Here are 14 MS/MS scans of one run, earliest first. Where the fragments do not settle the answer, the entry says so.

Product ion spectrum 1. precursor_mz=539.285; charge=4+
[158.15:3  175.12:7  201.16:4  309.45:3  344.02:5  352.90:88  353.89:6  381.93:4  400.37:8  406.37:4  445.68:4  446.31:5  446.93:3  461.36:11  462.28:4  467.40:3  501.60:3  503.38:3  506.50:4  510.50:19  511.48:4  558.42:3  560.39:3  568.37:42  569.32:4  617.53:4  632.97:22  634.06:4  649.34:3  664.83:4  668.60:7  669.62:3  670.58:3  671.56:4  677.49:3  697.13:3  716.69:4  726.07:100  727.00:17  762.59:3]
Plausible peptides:
  [+304.2054]-RTAEEEDEADPK[+304.2054]R - 0.99
Explained intensity: 59%
From protein: Parathymosin (Ptms, P04550)
Position in protein: 81-93
Ion assignments:
[158.15:3(n/a)  175.12:7(y1)  201.16:4(n/a)  309.45:3(n/a)  344.02:5(n/a)  352.90:88(y3^2)  353.89:6(n/a)  381.93:4(n/a)  400.37:8(n/a)  406.37:4(n/a)  445.68:4(n/a)  446.31:5(n/a)  446.93:3(n/a)  461.36:11(b1)  462.28:4(b1 iso1)  467.40:3(n/a)  501.60:3(n/a)  503.38:3(n/a)  506.50:4(n/a)  510.50:19(y6^2)  511.48:4(n/a)  558.42:3(n/a)  560.39:3(n/a)  568.37:42(n/a)  569.32:4(n/a)  617.53:4(n/a)  632.97:22(b8^2)  634.06:4(n/a)  649.34:3(n/a)  664.83:4(n/a)  668.60:7(n/a)  669.62:3(n/a)  670.58:3(n/a)  671.56:4(n/a)  677.49:3(n/a)  697.13:3(n/a)  716.69:4(n/a)  726.07:100(b10^2)  727.00:17(n/a)  762.59:3(b4)]

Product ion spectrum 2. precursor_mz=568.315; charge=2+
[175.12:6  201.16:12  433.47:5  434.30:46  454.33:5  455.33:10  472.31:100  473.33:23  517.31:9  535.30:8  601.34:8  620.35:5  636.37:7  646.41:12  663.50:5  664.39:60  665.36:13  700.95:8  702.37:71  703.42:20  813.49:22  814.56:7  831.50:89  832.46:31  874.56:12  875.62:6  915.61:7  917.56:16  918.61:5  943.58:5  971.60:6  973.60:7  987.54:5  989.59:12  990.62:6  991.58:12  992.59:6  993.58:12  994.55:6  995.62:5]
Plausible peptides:
  [+304.2054]-ETEPISR - 0.99
Explained intensity: 59%
From protein: Xaa-Pro aminopeptidase 1 (Xpnpep1, O54975)
Position in protein: 615-621
Ion assignments:
[175.12:6(y1)  201.16:12(n/a)  433.47:5(n/a)  434.30:46(b1)  454.33:5(y4-18)  455.33:10(y4-17)  472.31:100(y4)  473.33:23(y4 iso1)  517.31:9(b2-18)  535.30:8(b2)  601.34:8(y5)  620.35:5(n/a)  636.37:7(a3)  646.41:12(b3-18)  663.50:5(n/a)  664.39:60(b3)  665.36:13(b3 iso1)  700.95:8(n/a)  702.37:71(y6)  703.42:20(y6 iso1)  813.49:22(n/a)  814.56:7(n/a)  831.50:89(n/a)  832.46:31(n/a)  874.56:12(b5)  875.62:6(b5 iso1)  915.61:7(n/a)  917.56:16(n/a)  918.61:5(n/a)  943.58:5(b6-18)  971.60:6(n/a)  973.60:7(n/a)  987.54:5(n/a)  989.59:12(n/a)  990.62:6(n/a)  991.58:12(n/a)  992.59:6(n/a)  993.58:12(n/a)  994.55:6(n/a)  995.62:5(n/a)]

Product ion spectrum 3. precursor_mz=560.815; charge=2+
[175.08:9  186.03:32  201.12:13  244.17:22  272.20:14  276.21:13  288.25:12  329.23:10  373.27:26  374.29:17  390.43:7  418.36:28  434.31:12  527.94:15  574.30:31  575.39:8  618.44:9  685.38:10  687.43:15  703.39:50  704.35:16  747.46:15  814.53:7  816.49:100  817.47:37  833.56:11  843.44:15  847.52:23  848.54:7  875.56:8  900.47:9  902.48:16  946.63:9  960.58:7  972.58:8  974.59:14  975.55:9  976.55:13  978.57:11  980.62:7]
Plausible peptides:
  [+304.2054]-LEAEQAR - 0.90
Explained intensity: 34%
Ion assignments:
[175.08:9(y1)  186.03:32(n/a)  201.12:13(n/a)  244.17:22(n/a)  272.20:14(n/a)  276.21:13(n/a)  288.25:12(n/a)  329.23:10(n/a)  373.27:26(n/a)  374.29:17(y3)  390.43:7(a1)  418.36:28(b1)  434.31:12(n/a)  527.94:15(n/a)  574.30:31(y5)  575.39:8(y5 iso1)  618.44:9(b3)  685.38:10(y6-18)  687.43:15(n/a)  703.39:50(y6)  704.35:16(y6 iso1)  747.46:15(b4)  814.53:7(n/a)  816.49:100(n/a)  817.47:37(n/a)  833.56:11(n/a)  843.44:15(n/a)  847.52:23(a5)  848.54:7(n/a)  875.56:8(b5)  900.47:9(n/a)  902.48:16(n/a)  946.63:9(b6)  960.58:7(n/a)  972.58:8(n/a)  974.59:14(n/a)  975.55:9(n/a)  976.55:13(n/a)  978.57:11(n/a)  980.62:7(n/a)]

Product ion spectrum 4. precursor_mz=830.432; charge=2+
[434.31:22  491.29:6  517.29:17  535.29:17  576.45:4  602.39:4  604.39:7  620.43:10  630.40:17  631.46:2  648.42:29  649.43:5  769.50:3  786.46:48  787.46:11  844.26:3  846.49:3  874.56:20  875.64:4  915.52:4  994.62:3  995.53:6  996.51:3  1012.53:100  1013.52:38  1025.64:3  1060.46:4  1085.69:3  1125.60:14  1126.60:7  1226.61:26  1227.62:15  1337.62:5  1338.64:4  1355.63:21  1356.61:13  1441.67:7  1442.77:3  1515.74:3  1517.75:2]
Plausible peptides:
  [+304.2054]-ETLPEPNSQGQR - 0.99
Explained intensity: 83%
From protein: Ubiquitin-like protein 3 (Ubl3, Q5BJT2)
Position in protein: 92-103
Ion assignments:
[434.31:22(b1)  491.29:6(n/a)  517.29:17(b2-18)  535.29:17(b2)  576.45:4(n/a)  602.39:4(n/a)  604.39:7(n/a)  620.43:10(a3)  630.40:17(b3-18)  631.46:2(b3-18 iso1)  648.42:29(b3)  649.43:5(b3 iso1)  769.50:3(y7-17)  786.46:48(y7)  787.46:11(y7 iso1)  844.26:3(n/a)  846.49:3(a5)  874.56:20(b5)  875.64:4(b5 iso1)  915.52:4(y8)  994.62:3(y9-18)  995.53:6(y9-17)  996.51:3(y9-17 iso1)  1012.53:100(y9)  1013.52:38(y9 iso1)  1025.64:3(n/a)  1060.46:4(n/a)  1085.69:3(b7)  1125.60:14(y10)  1126.60:7(y10 iso1)  1226.61:26(y11)  1227.62:15(y11 iso1)  1337.62:5(n/a)  1338.64:4(n/a)  1355.63:21(n/a)  1356.61:13(n/a)  1441.67:7(n/a)  1442.77:3(n/a)  1515.74:3(n/a)  1517.75:2(n/a)]

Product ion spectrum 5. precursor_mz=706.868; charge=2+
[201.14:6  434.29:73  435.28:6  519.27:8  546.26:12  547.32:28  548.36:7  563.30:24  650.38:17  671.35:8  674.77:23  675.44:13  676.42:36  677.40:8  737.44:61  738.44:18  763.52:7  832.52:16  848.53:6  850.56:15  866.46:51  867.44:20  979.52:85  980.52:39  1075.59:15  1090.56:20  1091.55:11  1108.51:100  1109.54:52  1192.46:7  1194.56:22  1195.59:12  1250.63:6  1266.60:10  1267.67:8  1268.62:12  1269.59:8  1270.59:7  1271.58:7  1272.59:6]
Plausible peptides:
  [+304.2054]-EIESSPQYR - 0.99
Explained intensity: 62%
Ion assignments:
[201.14:6(n/a)  434.29:73(b1)  435.28:6(b1 iso1)  519.27:8(a2)  546.26:12(y4-17)  547.32:28(b2)  548.36:7(b2 iso1)  563.30:24(y4)  650.38:17(y5)  671.35:8(n/a)  674.77:23(n/a)  675.44:13(n/a)  676.42:36(b3)  677.40:8(b3 iso1)  737.44:61(y6)  738.44:18(y6 iso1)  763.52:7(b4)  832.52:16(b5-18)  848.53:6(y7-18)  850.56:15(b5)  866.46:51(y7)  867.44:20(y7 iso1)  979.52:85(y8)  980.52:39(y8 iso1)  1075.59:15(b7)  1090.56:20(n/a)  1091.55:11(n/a)  1108.51:100(n/a)  1109.54:52(n/a)  1192.46:7(n/a)  1194.56:22(n/a)  1195.59:12(n/a)  1250.63:6(n/a)  1266.60:10(n/a)  1267.67:8(n/a)  1268.62:12(n/a)  1269.59:8(n/a)  1270.59:7(n/a)  1271.58:7(n/a)  1272.59:6(n/a)]

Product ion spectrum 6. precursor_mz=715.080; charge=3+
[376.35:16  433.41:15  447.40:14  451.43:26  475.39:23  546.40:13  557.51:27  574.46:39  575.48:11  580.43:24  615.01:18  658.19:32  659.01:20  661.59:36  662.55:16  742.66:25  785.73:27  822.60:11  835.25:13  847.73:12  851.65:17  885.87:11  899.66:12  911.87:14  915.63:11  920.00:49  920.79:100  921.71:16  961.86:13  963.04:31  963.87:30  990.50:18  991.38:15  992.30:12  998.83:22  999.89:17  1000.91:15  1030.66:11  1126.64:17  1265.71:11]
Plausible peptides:
  [+304.2054]-GLVPEDDTK[+304.2054]EK[+304.2054] - 0.70
  other - 0.30
Ion assignments:
[376.35:16(n/a)  433.41:15(y1-18)  447.40:14(a2)  451.43:26(y1)  475.39:23(b2)  546.40:13(a3)  557.51:27(n/a)  574.46:39(b3)  575.48:11(b3 iso1)  580.43:24(y2)  615.01:18(y5^2)  658.19:32(n/a)  659.01:20(n/a)  661.59:36(n/a)  662.55:16(n/a)  742.66:25(n/a)  785.73:27(y8^2)  822.60:11(n/a)  835.25:13(y9^2)  847.73:12(n/a)  851.65:17(n/a)  885.87:11(n/a)  899.66:12(n/a)  911.87:14(n/a)  915.63:11(b6)  920.00:49(n/a)  920.79:100(n/a)  921.71:16(n/a)  961.86:13(n/a)  963.04:31(n/a)  963.87:30(n/a)  990.50:18(n/a)  991.38:15(n/a)  992.30:12(n/a)  998.83:22(n/a)  999.89:17(n/a)  1000.91:15(n/a)  1030.66:11(b7)  1126.64:17(n/a)  1265.71:11(n/a)]

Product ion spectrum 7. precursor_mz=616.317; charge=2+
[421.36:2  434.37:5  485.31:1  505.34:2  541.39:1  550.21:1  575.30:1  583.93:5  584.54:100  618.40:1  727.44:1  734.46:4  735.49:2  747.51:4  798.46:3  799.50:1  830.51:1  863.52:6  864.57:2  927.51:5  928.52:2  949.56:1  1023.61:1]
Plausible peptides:
  [+304.2054]-EALEM[+15.9949]YR - 0.90
Explained intensity: 11%
From protein: Diacylglycerol kinase zeta (Dgkz, O08560)
Position in protein: 336-342
Ion assignments:
[421.36:2(n/a)  434.37:5(b1)  485.31:1(y3)  505.34:2(b2)  541.39:1(n/a)  550.21:1(n/a)  575.30:1(n/a)  583.93:5(n/a)  584.54:100(n/a)  618.40:1(b3)  727.44:1(n/a)  734.46:4(n/a)  735.49:2(n/a)  747.51:4(b4)  798.46:3(y6)  799.50:1(y6 iso1)  830.51:1(n/a)  863.52:6(n/a)  864.57:2(n/a)  927.51:5(n/a)  928.52:2(n/a)  949.56:1(n/a)  1023.61:1(n/a)]

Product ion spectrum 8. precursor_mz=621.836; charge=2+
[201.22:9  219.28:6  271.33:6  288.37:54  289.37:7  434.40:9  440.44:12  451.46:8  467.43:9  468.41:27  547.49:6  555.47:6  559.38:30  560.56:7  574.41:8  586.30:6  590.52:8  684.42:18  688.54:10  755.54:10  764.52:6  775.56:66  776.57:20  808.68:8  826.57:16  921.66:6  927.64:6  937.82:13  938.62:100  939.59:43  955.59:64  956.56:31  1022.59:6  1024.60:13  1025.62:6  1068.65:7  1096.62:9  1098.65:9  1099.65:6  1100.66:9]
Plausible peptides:
  [+304.2054]-YSEAAELR - 0.99
Explained intensity: 56%
Ion assignments:
[201.22:9(n/a)  219.28:6(n/a)  271.33:6(n/a)  288.37:54(y2)  289.37:7(n/a)  434.40:9(n/a)  440.44:12(a1)  451.46:8(n/a)  467.43:9(n/a)  468.41:27(b1)  547.49:6(n/a)  555.47:6(b2)  559.38:30(y5)  560.56:7(y5 iso1)  574.41:8(n/a)  586.30:6(n/a)  590.52:8(n/a)  684.42:18(b3)  688.54:10(y6)  755.54:10(b4)  764.52:6(n/a)  775.56:66(y7)  776.57:20(y7 iso1)  808.68:8(b5-18)  826.57:16(b5)  921.66:6(n/a)  927.64:6(a6)  937.82:13(n/a)  938.62:100(n/a)  939.59:43(n/a)  955.59:64(b6)  956.56:31(b6 iso1)  1022.59:6(n/a)  1024.60:13(n/a)  1025.62:6(n/a)  1068.65:7(b7)  1096.62:9(n/a)  1098.65:9(n/a)  1099.65:6(n/a)  1100.66:9(n/a)]

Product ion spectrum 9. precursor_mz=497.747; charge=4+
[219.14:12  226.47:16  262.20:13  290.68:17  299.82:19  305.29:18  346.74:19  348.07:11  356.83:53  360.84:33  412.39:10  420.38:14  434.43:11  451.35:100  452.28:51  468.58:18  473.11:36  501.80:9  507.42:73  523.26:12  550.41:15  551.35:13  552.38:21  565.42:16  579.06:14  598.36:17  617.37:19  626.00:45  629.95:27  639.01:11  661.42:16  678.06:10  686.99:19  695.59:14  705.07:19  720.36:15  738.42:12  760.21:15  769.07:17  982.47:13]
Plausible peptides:
  [+304.2054]-M[+15.9949]AGSAFDFENM[+15.9949]K[+304.2054] - 0.99
Explained intensity: 50%
From protein: Rab GDP dissociation inhibitor alpha (Gdi1, P50398)
Position in protein: 424-435
Ion assignments:
[219.14:12(n/a)  226.47:16(n/a)  262.20:13(n/a)  290.68:17(n/a)  299.82:19(y2^2)  305.29:18(n/a)  346.74:19(n/a)  348.07:11(n/a)  356.83:53(y3^2)  360.84:33(n/a)  412.39:10(n/a)  420.38:14(n/a)  434.43:11(b6-18^2 or y1-17)  451.35:100(y1)  452.28:51(n/a)  468.58:18(n/a)  473.11:36(n/a)  501.80:9(n/a)  507.42:73(n/a)  523.26:12(b2)  550.41:15(n/a)  551.35:13(n/a)  552.38:21(y6^2 or a3)  565.42:16(b8-18^2)  579.06:14(n/a)  598.36:17(y2)  617.37:19(n/a)  626.00:45(y7^2)  629.95:27(b9-18^2)  639.01:11(b9^2)  661.42:16(y8^2)  678.06:10(n/a)  686.99:19(b10-18^2)  695.59:14(n/a)  705.07:19(y9^2)  720.36:15(b5-18)  738.42:12(b5)  760.21:15(n/a)  769.07:17(y11^2)  982.47:13(b7-18)]

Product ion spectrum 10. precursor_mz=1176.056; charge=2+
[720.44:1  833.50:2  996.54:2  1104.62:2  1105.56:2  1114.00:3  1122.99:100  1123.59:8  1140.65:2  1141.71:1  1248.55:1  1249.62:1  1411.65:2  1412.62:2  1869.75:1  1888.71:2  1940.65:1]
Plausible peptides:
  [+304.2054]-ASGSLSC[+57.0215]SSC[+57.0215]VIWASRMTS - 0.60
  other - 0.40
Ion assignments:
[720.44:1(b5)  833.50:2(n/a)  996.54:2(n/a)  1104.62:2(n/a)  1105.56:2(n/a)  1114.00:3(n/a)  1122.99:100(n/a)  1123.59:8(b9-18)  1140.65:2(n/a)  1141.71:1(n/a)  1248.55:1(n/a)  1249.62:1(n/a)  1411.65:2(n/a)  1412.62:2(n/a)  1869.75:1(n/a)  1888.71:2(y17)  1940.65:1(n/a)]

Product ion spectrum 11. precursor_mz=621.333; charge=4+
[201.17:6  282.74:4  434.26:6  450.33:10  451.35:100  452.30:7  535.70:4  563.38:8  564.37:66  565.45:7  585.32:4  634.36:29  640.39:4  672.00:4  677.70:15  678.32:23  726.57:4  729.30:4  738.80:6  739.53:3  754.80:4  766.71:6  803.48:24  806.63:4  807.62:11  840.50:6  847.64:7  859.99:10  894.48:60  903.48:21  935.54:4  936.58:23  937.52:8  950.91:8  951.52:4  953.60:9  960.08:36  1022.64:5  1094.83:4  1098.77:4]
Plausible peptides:
  [+304.2054]-FNYM[+15.9949]AEREDELSLIK[+304.2054] - 0.90
Explained intensity: 63%
From protein: Cytoplasmic protein (Nck1, A0A9K3Y859)
Position in protein: 115-129
Ion assignments:
[201.17:6(n/a)  282.74:4(y2^2)  434.26:6(y1-17)  450.33:10(n/a)  451.35:100(y1)  452.30:7(n/a)  535.70:4(n/a)  563.38:8(n/a)  564.37:66(y2)  565.45:7(y2 iso1)  585.32:4(n/a)  634.36:29(n/a)  640.39:4(n/a)  672.00:4(n/a)  677.70:15(y3)  678.32:23(n/a)  726.57:4(n/a)  729.30:4(b3)  738.80:6(b9^2)  739.53:3(n/a)  754.80:4(n/a)  766.71:6(n/a)  803.48:24(b10^2)  806.63:4(n/a)  807.62:11(n/a)  840.50:6(n/a)  847.64:7(n/a)  859.99:10(b11^2)  894.48:60(b12-18^2)  903.48:21(b12^2)  935.54:4(n/a)  936.58:23(n/a)  937.52:8(n/a)  950.91:8(n/a)  951.52:4(n/a)  953.60:9(n/a)  960.08:36(b13^2)  1022.64:5(n/a)  1094.83:4(n/a)  1098.77:4(n/a)]

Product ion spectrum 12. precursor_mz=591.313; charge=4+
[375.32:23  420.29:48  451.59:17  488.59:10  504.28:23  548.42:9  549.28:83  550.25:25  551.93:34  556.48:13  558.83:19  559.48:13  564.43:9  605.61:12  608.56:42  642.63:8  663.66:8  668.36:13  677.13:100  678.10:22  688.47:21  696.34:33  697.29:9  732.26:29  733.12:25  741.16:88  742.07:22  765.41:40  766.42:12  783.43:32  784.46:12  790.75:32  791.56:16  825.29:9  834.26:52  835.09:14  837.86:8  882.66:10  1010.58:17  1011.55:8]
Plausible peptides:
  [+304.2054]-DEFSVQHIREELAELSR - 0.99
Explained intensity: 76%
From protein: Tetratricopeptide repeat protein 19, mitochondrial (Ttc19, D4A6D7)
Position in protein: 343-359
Ion assignments:
[375.32:23(y3)  420.29:48(b1)  451.59:17(n/a)  488.59:10(n/a)  504.28:23(y4)  548.42:9(n/a)  549.28:83(b2)  550.25:25(b2 iso1)  551.93:34(y9^2)  556.48:13(y14^3)  558.83:19(n/a)  559.48:13(n/a)  564.43:9(n/a)  605.61:12(y15^3)  608.56:42(y10^2)  642.63:8(n/a)  663.66:8(b14^3)  668.36:13(n/a)  677.13:100(y11^2)  678.10:22(n/a)  688.47:21(y6)  696.34:33(b3)  697.29:9(b3 iso1)  732.26:29(n/a)  733.12:25(n/a)  741.16:88(y12^2)  742.07:22(n/a)  765.41:40(b4-18)  766.42:12(b4-18 iso1)  783.43:32(b4)  784.46:12(b4 iso1)  790.75:32(y13^2)  791.56:16(n/a)  825.29:9(n/a)  834.26:52(y14^2)  835.09:14(n/a)  837.86:8(b11^2)  882.66:10(n/a)  1010.58:17(b6)  1011.55:8(b6 iso1)]

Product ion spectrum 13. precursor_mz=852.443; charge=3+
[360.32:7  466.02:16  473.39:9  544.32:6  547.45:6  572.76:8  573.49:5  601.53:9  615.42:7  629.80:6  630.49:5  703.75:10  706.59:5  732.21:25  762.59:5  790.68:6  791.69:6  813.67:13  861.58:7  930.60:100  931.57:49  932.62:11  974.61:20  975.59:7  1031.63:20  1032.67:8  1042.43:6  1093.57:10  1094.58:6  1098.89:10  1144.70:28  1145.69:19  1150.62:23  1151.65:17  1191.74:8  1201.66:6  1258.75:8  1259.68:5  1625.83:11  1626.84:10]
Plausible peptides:
  [+304.2054]-SVFSVDPNFGNITLVEELDR - 0.90
Explained intensity: 24%
From protein: Cadherin-related family member 1 (Cdhr1, Q91XU7)
Position in protein: 79-98
Ion assignments:
[360.32:7(n/a)  466.02:16(n/a)  473.39:9(b2-18)  544.32:6(y9^2)  547.45:6(n/a)  572.76:8(n/a)  573.49:5(n/a)  601.53:9(y10^2)  615.42:7(n/a)  629.80:6(y11^2)  630.49:5(n/a)  703.75:10(y12^2)  706.59:5(n/a)  732.21:25(n/a)  762.59:5(n/a)  790.68:6(n/a)  791.69:6(b12^2)  813.67:13(n/a)  861.58:7(n/a)  930.60:100(n/a)  931.57:49(n/a)  932.62:11(n/a)  974.61:20(y8)  975.59:7(y8 iso1)  1031.63:20(n/a)  1032.67:8(n/a)  1042.43:6(n/a)  1093.57:10(n/a)  1094.58:6(n/a)  1098.89:10(n/a)  1144.70:28(n/a)  1145.69:19(n/a)  1150.62:23(b8)  1151.65:17(b8 iso1)  1191.74:8(n/a)  1201.66:6(y10)  1258.75:8(y11)  1259.68:5(y11 iso1)  1625.83:11(n/a)  1626.84:10(n/a)]

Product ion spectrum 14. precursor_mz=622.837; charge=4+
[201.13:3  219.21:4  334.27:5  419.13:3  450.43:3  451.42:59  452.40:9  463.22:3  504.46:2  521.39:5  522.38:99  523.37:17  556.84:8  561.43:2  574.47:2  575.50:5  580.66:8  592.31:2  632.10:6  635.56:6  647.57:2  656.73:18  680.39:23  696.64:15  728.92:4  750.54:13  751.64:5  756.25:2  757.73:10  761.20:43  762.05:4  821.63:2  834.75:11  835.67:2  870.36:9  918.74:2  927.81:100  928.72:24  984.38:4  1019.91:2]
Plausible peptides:
  [+304.2054]-FHNLEGFLEEFADIAK[+304.2054] - 0.99
Explained intensity: 73%
From protein: Chromodomain-helicase-DNA-binding protein 4 (Chd4, E9PU01)
Position in protein: 924-939
Ion assignments:
[201.13:3(n/a)  219.21:4(n/a)  334.27:5(n/a)  419.13:3(n/a)  450.43:3(n/a)  451.42:59(y1)  452.40:9(n/a)  463.22:3(n/a)  504.46:2(y2-18)  521.39:5(n/a)  522.38:99(y2)  523.37:17(y2 iso1)  556.84:8(n/a)  561.43:2(a2)  574.47:2(n/a)  575.50:5(b7^2)  580.66:8(n/a)  592.31:2(n/a)  632.10:6(b8^2)  635.56:6(y3)  647.57:2(n/a)  656.73:18(n/a)  680.39:23(n/a)  696.64:15(b9^2)  728.92:4(n/a)  750.54:13(y4)  751.64:5(y4 iso1)  756.25:2(n/a)  757.73:10(n/a)  761.20:43(b10^2)  762.05:4(n/a)  821.63:2(y5)  834.75:11(b11^2)  835.67:2(n/a)  870.36:9(b12^2)  918.74:2(n/a)  927.81:100(b13^2)  928.72:24(n/a)  984.38:4(b14^2)  1019.91:2(n/a)]

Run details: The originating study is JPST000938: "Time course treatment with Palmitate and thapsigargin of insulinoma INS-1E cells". Species of origin: Rattus rattus. Cleaved with trypsin. How were the spectra acquired? On LTQ Orbitrap Velos, using CID. Expect fragment mass errors of up to 0.5 m/z.